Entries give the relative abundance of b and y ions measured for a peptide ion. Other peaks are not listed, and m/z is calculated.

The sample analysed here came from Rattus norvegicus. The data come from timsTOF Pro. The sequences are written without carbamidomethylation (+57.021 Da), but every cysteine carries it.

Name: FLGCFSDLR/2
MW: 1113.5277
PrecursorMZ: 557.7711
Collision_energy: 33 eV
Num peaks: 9
261.1598 100 b2
288.2030 79 y2
403.2299 61 y3
478.2119 46 b4
490.2620 94 y4
637.3304 59 y5
797.3610 42 y6
854.3825 46 y7
967.4666 15 y8

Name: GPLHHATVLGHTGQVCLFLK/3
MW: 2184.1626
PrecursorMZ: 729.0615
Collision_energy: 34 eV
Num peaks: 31
260.1969 100 y2
405.2245 34 b4
407.2653 80 y3
520.3494 93 y4
542.2834 51 b5
560.8041 92 b11^2+
601.8212 67 y10^2+
611.3280 58 b12^2+
680.3800 37 y5
686.8739 86 y12^2+
703.8680 7 b14^2+
714.3682 32 b7
736.4081 71 y13^2+
753.4022 44 b15^2+
779.4484 33 y6
786.9319 47 y14^2+
813.4366 66 b8
822.4505 88 y15^2+
833.4175 59 b16^2+
889.9596 54 b17^2+
890.9800 73 y16^2+
907.5070 45 y7
926.5207 40 b9
959.5095 58 y17^2+
963.4938 46 b18^2+
964.5284 63 y8
983.5421 43 b10
1016.0515 47 y18^2+
1065.5762 49 y9
1202.6350 43 y10
1259.6565 22 y11

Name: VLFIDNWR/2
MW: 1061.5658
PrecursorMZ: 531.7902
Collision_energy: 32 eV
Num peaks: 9
213.1598 4 b2
360.2282 3 b3
361.1983 5 y2
475.2412 22 y3
588.3392 1 b5
590.2681 56 y4
703.3522 47 y5
850.4206 100 y6
963.5047 15 y7

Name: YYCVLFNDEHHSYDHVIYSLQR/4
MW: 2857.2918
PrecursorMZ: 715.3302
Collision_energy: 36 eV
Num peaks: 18
303.1775 38 y2
327.1339 53 b2
487.1646 36 b3
503.2936 61 y4
508.2878 44 y8^2+
586.2330 34 b4
666.3569 29 y5
690.8489 63 y11^2+
699.3171 18 b5
759.3784 56 y12^2+
779.4410 100 y6
878.5094 58 y7
949.9426 34 y15^2+
960.4284 15 b7
1006.9641 47 y16^2+
1080.4983 32 y17^2+
1137.0403 42 y18^2+
1222.0260 6 b19^2+

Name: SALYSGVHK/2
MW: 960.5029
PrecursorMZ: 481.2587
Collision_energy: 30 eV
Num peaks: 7
272.1605 91 b3
284.1717 57 y2
440.2616 85 y4
527.2936 72 y5
690.3569 100 y6
803.4410 48 y7
874.4781 51 y8

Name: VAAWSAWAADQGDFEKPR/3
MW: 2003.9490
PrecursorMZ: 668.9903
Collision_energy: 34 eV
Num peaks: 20
242.1499 34 b3
400.2667 33 y3
515.2612 30 b5
529.3093 29 y4
581.7780 42 y10^2+
586.2984 27 b6
617.2966 43 y11^2+
676.3777 21 y5
710.3362 100 y12^2+
745.8548 22 y13^2+
789.3708 19 y14^2+
791.4046 33 y6
843.4148 30 b8
848.4261 44 y7
882.4105 40 y15^2+
917.9290 18 y16^2+
953.4476 85 y17^2+
976.4847 30 y8
1091.5116 15 y9
1162.5487 18 y10

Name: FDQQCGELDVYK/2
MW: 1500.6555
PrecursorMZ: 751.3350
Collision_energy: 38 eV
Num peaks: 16
310.1761 49 y2
391.1612 48 b3
409.2445 46 y3
519.2198 30 b4
524.2715 50 y4
637.3555 100 y5
679.2504 25 b5
736.2719 28 b6
766.3981 44 y6
823.4196 42 y7
865.3145 70 b7
983.4503 22 y8
1093.4255 30 b9
1111.5088 13 y9
1192.4939 12 b10
1354.5944 7 y11

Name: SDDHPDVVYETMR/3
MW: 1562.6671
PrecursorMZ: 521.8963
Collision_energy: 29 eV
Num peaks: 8
455.1521 83 b4
536.2497 60 y4
552.2049 61 b5
667.2318 54 b6
699.3130 100 y5
766.3002 76 b7
798.3815 39 y6
865.3687 45 b8

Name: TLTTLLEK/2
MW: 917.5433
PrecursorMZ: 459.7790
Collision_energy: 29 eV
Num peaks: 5
276.1554 100 y2
389.2395 28 y3
502.3235 43 y4
603.3712 36 y5
704.4189 69 y6

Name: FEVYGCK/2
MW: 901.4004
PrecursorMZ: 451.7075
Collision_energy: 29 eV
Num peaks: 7
277.1183 88 b2
307.1435 17 y2
364.1649 54 y3
527.2283 77 y4
539.2500 51 b4
626.2966 100 y5
755.3392 80 y6

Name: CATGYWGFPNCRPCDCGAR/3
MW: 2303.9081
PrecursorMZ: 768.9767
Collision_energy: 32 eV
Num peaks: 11
333.1227 48 b3
553.2075 31 b5
681.7766 32 y11^2+
739.2868 29 b6
755.3109 39 y12^2+
783.8216 100 y13^2+
784.3321 31 b13^2+
876.8612 40 y14^2+
958.3929 62 y15^2+
986.9036 68 y16^2+
1037.4275 51 y17^2+